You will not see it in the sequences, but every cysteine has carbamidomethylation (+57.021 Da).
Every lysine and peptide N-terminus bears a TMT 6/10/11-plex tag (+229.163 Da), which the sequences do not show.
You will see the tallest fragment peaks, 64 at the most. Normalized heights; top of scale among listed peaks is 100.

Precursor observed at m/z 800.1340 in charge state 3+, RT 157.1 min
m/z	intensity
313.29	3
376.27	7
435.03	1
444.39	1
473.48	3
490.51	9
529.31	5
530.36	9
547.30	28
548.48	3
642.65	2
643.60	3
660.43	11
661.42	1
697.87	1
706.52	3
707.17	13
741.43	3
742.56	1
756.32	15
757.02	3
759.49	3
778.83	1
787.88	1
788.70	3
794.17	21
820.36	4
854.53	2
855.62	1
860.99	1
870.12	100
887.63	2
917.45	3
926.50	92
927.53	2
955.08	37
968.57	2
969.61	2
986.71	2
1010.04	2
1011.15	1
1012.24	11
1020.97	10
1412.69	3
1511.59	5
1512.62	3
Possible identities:
#1 AVDLLLDSDQIVQVLGNK, confident
Chemical formula: C101[13C]8H186N24[15N]2O33
Theoretical neutral mass: 2397.3885 Da
Bond coverage: 8 of 17
Source protein: Peroxiredoxin-5 (PRDX5, G0T336)
Species: Sparus aurata
Peak assignments: 376.27 = y1+ | 529.31 = y3-H2O+ | 530.36 = y3-NH3+ | 547.30 = y3+ | 548.48 = y3+ M+1 | 660.43 = y4+ | 661.42 = y4+ M+1 | 706.52 = y11-H2O++ | 707.17 = b11++ | 756.32 = b12++ | 759.49 = y5+ | 794.17 = p-H2O+++ | 854.53 = b6+ | 855.62 = b6+ M+1 | 870.12 = b14++ | 887.63 = y6+ | 917.45 = b15-H2O++ | 926.50 = b15++ | 955.08 = b16++ | 986.71 = y7+ | 1012.24 = b17++ | 1412.69 = b11+

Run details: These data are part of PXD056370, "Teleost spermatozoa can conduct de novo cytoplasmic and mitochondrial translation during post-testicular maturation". The origin of the sample is Sparus aurata. The protein sample was treated with trypsin for digestion. Fragmentation technique: CID. Fragment m/z values are accurate only to about 0.5.